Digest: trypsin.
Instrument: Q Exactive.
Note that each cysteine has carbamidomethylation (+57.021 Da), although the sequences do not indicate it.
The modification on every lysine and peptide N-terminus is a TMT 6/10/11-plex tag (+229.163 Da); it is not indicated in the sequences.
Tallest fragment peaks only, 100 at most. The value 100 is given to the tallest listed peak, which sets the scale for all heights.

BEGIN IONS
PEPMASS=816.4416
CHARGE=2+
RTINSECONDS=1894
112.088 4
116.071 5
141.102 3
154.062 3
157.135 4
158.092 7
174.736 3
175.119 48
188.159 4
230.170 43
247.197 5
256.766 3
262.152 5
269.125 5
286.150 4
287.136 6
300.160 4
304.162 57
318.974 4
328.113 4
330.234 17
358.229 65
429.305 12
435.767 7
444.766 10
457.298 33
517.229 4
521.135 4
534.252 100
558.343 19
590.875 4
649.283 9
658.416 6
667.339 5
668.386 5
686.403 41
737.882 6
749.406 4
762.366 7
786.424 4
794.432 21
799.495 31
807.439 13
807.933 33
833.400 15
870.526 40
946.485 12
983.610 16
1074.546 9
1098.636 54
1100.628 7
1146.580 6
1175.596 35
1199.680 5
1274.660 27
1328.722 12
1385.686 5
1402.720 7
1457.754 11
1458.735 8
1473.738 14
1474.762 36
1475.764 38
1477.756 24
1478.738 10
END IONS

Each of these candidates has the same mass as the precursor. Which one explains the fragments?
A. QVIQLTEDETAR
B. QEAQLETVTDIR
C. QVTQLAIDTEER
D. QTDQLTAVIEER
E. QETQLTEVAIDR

QVTQLAIDTEER, choice C. b and y ion matches: 6 for A, 4 for B, 20 for C, 7 for D and 4 for E.

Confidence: very strong, 99%
Annotated peaks:
mz,ion
175.12,y1
304.16,y2
534.25,y4
649.28,y5
762.37,y6
833.40,y7
946.49,y8
1074.55,y9
1175.60,y10
1274.66,y11
358.23,b1
457.30,b2
558.34,b3
686.40,b4
799.50,b5
870.53,b6
983.61,b7
1098.64,b8
1199.68,b9
1328.72,b10
158.09,y1-NH3
286.15,y2-H2O
287.14,y2-NH3
517.23,y4-NH3
330.23,a1
429.31,a2
807.44,p-H2O^2
807.93,p-NH3^2
112.09,R-NH3 immonium
230.17,tag ion